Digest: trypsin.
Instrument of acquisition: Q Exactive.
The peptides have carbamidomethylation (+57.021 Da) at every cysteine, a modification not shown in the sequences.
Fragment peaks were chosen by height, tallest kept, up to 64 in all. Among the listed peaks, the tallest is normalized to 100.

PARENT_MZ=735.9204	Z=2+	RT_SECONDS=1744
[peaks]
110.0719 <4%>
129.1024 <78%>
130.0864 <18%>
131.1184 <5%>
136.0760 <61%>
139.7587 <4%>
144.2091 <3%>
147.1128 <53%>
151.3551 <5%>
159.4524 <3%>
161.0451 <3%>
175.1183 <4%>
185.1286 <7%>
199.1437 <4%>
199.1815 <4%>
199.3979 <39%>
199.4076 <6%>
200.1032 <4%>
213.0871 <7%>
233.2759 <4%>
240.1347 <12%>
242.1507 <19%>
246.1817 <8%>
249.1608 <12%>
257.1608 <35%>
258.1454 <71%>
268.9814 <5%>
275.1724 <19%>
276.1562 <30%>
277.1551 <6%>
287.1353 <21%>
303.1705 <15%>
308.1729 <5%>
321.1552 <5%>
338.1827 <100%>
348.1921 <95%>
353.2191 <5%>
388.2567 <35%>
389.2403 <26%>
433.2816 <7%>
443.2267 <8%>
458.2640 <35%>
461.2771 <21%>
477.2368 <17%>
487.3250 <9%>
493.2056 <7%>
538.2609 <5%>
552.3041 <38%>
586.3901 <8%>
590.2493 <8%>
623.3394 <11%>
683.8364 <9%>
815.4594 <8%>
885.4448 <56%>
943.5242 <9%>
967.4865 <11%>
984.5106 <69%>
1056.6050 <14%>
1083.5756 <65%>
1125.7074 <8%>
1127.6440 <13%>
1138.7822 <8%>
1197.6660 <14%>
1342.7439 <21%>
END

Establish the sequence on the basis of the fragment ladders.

Converting the precursor at m/z 735.9204 (2+) to neutral mass gives 1469.826 Da.

From the C-terminus, the y series, with water plus one proton (19.018) as its origin:
y1 147.1128: +128.0950 = K
y2 275.1724: +128.0596 = Q
y3 388.2567: +113.0843 = L/I
y4 487.3250: +99.0683 = V
y5 586.3901: +99.0651 = V
y7 815.4594: +229.0693 = a gap, perhaps D + N
y8 943.5242: +128.0648 = Q
y9 1056.6050: +113.0808 = L/I
y10 1127.6440: +71.0390 = A
y12 1342.7439: +215.0999 = a gap, perhaps N + T, or Q + S
Difference between MH+ and the last y ion: 128.09 = K

Take a proton (1.007) as the start and read the b series from the N-terminus:
b 885.4448: +884.4375 = an open gap
b 984.5106: +99.0658 = V
b 1083.5756: +99.0650 = V
Beyond the last b ion, up to the whole peptide (MH+, less water): 369.25 = an open gap

From these steps alone: K<gap 215.0999>ALQ<gap 229.0693>VVLQK. Any L could be I.

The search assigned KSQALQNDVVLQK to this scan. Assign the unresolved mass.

SQ weighs 215.091, for the gap of 215.0999.
ND weighs 229.070, for the gap of 229.0693.
The peptide's calculated mass is 1469.820 Da.

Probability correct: 99%
Ion assignments: 129.10 = y1-H2O | 258.15 = y2-NH3 | 984.51 = b9 | 1083.58 = b10 | 885.44 = b8 | 147.11 = y1 | 388.26 = y3 | 257.16 = y2-H2O | 287.14 = internal-SQA | 1342.74 = y12 | 275.17 = y2 | 130.09 = y1-NH3 | 1056.61 = y9 | 1127.64 = y10 | 967.49 = b9-NH3 | 487.33 = y4 | 943.52 = y8 | 586.39 = y5 | 443.23 = b8^2 | 815.46 = y7